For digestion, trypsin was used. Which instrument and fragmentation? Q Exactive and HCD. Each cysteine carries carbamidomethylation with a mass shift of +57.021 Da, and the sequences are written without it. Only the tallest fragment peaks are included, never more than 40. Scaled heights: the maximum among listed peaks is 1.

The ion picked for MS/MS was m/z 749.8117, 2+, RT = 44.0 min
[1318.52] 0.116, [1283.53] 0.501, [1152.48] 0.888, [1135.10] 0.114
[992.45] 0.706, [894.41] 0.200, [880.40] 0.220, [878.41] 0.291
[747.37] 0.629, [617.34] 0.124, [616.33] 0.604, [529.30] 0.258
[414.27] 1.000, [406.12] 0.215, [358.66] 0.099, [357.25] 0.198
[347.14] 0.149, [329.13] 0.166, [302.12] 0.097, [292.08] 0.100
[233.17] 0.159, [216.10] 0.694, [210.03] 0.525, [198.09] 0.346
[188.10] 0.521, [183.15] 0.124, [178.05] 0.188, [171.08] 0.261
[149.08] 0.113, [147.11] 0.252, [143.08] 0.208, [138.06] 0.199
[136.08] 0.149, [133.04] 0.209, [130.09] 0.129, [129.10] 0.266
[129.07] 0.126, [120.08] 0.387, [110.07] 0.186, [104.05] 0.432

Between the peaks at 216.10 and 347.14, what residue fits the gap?
A residue mass of 131.04, that of methionine (M), matches the observed gap of 131.04.

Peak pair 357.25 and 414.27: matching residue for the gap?
They sit 57.02 apart, and that matches glycine (G) (residue mass 57.02).

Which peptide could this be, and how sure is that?
NTMCNMMSDGPLK [firm, 99%]

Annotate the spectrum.
104.05 = M immonium, 129.10 = y1-H2O, 130.09 = y1-NH3, 133.04 = C(cam) immonium, 147.11 = y1, 188.10 = a2, 198.09 = b2-H2O, 216.10 = b2, 292.08 = int. MC, 329.13 = b3-H2O, 347.14 = b3, 357.25 = y3, 406.12 = int. MCN, 414.27 = y4, 529.30 = y5, 616.33 = y6, 747.37 = y7, 878.41 = y8, 992.45 = y9, 1152.48 = y10, 1283.53 = y11

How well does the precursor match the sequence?
That is an error of +0.3 ppm, since the calculated m/z is 749.8115.

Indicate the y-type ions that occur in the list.
y1, y3, y4, y5, y6, y7, y8, y9, y10 and y11.